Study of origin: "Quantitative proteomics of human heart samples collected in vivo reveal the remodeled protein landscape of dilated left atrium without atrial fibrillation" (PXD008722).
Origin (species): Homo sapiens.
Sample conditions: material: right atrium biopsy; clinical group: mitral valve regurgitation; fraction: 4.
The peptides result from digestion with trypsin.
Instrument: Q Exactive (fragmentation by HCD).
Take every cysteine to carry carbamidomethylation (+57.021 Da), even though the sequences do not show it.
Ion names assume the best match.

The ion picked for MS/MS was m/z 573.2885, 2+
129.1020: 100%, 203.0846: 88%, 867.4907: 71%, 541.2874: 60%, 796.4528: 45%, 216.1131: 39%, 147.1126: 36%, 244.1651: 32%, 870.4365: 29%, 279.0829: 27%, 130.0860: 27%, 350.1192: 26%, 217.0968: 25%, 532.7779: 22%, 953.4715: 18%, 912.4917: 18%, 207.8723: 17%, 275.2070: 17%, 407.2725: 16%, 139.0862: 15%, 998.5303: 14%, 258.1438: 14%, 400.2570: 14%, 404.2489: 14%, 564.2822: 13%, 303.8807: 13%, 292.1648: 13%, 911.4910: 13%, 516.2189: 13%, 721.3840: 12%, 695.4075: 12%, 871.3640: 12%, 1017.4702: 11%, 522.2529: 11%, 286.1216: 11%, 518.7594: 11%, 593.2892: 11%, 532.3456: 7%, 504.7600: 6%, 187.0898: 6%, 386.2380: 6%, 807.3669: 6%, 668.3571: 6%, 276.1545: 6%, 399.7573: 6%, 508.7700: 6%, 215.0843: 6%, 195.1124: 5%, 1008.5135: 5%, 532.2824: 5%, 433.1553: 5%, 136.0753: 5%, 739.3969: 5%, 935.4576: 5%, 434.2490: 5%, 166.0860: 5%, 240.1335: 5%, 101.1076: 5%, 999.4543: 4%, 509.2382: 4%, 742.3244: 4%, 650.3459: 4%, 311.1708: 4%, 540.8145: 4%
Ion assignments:
147.11	y1
275.21	y2
404.25	y3
532.35	y4
695.41	y5
796.45	y6
867.49	y7
434.25	y7^2
998.53	y8
279.08	b2
350.12	b3
742.32	b6
871.36	b7
999.45	b8
129.10	y1-18
130.09	y1-17
386.24	y3-18
215.08	b2-64
286.12	b3-64
433.16	b4-18
807.37	b7-64
935.46	b8-64
541.29	p-64^2
564.28	p-18^2
522.25	internal TYKE
101.11	immonium K
136.08	immonium Y
Candidates, best first:
1) M(ox)MATYKEKK, good
Mods: oxidation on M1; Molecular formula: C49H84N12O15S2; Calculated mass: 1144.5621 Da; Error: +0.3 ppm; Share of listed intensity explained: 51%; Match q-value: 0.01; Residues whose order the peaks leave open: none